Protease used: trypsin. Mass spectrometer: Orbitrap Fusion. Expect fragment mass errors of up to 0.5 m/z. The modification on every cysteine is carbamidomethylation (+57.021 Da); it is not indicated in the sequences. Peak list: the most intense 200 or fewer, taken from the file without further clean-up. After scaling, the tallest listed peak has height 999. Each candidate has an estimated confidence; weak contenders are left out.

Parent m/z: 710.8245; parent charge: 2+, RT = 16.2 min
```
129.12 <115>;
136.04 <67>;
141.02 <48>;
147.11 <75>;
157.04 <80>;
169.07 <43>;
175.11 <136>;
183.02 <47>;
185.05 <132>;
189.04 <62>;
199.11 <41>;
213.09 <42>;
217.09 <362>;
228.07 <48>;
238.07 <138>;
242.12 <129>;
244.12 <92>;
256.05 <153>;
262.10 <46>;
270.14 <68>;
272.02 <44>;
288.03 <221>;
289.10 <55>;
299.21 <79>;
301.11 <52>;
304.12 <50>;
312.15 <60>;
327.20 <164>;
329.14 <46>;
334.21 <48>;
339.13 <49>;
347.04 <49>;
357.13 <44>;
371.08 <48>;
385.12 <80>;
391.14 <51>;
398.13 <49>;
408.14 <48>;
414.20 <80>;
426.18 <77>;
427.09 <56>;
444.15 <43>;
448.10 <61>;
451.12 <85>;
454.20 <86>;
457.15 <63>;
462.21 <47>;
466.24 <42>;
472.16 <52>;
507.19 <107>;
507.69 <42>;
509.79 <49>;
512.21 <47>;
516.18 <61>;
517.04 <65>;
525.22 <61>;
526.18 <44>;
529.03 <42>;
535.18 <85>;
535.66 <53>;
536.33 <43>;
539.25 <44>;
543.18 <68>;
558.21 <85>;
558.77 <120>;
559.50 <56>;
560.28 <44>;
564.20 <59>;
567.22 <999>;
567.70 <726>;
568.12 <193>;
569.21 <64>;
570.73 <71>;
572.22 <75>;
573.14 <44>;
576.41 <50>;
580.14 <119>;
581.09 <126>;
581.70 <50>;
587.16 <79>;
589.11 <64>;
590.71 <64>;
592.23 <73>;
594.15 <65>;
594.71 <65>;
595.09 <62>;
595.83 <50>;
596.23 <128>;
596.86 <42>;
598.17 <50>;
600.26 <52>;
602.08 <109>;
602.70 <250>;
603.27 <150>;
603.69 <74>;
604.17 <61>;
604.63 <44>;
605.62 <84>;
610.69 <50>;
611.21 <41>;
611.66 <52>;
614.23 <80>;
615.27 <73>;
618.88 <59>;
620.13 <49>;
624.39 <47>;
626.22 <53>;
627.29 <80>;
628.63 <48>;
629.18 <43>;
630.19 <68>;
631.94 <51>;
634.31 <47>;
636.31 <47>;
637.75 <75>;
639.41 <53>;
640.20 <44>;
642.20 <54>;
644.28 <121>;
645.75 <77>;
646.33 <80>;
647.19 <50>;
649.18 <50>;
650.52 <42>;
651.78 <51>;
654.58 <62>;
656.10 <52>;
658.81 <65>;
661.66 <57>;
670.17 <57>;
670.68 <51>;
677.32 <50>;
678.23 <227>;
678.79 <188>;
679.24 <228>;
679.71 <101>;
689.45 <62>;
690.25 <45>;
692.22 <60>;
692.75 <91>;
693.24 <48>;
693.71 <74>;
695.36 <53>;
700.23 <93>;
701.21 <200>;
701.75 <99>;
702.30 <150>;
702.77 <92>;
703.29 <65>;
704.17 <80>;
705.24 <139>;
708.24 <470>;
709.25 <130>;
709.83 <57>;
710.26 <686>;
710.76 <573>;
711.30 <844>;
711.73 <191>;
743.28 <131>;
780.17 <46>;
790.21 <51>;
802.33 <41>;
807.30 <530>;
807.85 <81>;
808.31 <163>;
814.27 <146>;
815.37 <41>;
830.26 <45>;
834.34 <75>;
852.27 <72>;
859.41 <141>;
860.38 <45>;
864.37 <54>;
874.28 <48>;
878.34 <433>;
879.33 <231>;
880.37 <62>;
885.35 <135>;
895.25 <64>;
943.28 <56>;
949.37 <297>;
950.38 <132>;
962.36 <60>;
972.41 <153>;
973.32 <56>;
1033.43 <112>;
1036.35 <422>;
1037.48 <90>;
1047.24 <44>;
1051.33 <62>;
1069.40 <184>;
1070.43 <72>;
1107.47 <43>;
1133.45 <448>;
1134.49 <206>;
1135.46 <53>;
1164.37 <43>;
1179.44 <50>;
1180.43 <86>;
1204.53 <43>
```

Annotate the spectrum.
y1-18: 157.04
y1: 175.11
a2: 189.04
b2-18: 199.11
b2: 217.09
b3-18: 270.14
b3: 288.03
y2: 304.12
a4: 357.13
b4: 385.12
y3: 451.12
b6-18: 525.22
b6: 543.18
y10^2: 567.22
y4: 580.14
b7-18: 596.23
y11^2: 602.70
b7: 614.23
prec-18^2: 701.75
y5: 708.24
y5 isotope: 709.25
y6: 807.30
y7: 878.34
y7 isotope: 879.33
y9: 1036.35
y9 isotope: 1037.48
y10: 1133.45
y10 isotope: 1134.49
y11: 1204.53

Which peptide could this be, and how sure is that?
TDAPASAVQEM[Oxidation]ER
How sure: 95%

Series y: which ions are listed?
y1, y2, y3, y4, y5, y6, y7, y9, y10 and y11.

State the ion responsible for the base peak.
m/z 567.22 represents y10^2, namely the last 10 residues (PASAVQEMER), charge 2+.